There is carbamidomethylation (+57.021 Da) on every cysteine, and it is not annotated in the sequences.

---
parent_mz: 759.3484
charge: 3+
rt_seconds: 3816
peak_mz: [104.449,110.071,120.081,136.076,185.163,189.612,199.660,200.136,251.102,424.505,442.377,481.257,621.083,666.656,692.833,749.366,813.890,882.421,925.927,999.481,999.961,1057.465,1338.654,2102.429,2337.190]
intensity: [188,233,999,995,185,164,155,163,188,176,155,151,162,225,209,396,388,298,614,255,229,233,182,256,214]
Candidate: YDFSHEILRDEESFFGER [very likely]
Chemical formula: C102H142N26O34
Precursor error: +2.3 ppm
Explained intensity: 62%
Bonds covered: 6 of 17
Taxon: Homo sapiens
Order taken from the database: Y1-D2, L8-R18
Labelled peaks: 692.833 y11++, 749.366 y12++, 813.890 y13++, 882.421 y14++, 925.927 y15++, 999.481 y16++, 251.102 a2, 110.071 imm. H, 120.081 imm. F, 136.076 imm. Y

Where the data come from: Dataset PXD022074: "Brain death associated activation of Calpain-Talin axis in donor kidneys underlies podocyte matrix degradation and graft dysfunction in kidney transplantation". The sample analysed here came from Homo sapiens. Recorded for this sample: run type: fraction series; material: kidney cortex biopsy, pooled; fraction: gel slice 19. enzyme=trypsin. Instrument used: Q Exactive HF.